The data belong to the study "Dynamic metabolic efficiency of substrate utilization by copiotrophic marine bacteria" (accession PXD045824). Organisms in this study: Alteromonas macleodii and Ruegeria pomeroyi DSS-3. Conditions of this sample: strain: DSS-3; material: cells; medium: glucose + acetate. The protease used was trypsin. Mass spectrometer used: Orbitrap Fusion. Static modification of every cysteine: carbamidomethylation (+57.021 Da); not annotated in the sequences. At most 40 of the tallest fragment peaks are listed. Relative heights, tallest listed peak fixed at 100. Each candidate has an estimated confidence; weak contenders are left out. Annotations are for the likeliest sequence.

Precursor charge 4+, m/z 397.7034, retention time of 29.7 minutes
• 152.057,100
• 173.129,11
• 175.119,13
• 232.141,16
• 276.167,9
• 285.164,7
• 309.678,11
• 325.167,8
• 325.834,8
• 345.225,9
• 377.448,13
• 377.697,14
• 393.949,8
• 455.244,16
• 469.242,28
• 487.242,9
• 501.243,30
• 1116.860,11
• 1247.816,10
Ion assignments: 501.243 b8++, 232.141 y2, 175.119 y1, 345.225 y3
Candidate peptides:
  FRGREM[Oxidation]AHQNLGR | high, 90%
Intensity explained: 21%; Backbone bonds with an ion: 4 of 12; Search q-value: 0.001; Protein's organism: Ruegeria pomeroyi; Measured neutral mass: 1586.784 Da; Stretches of unproven order: F1-H8, Q9-N10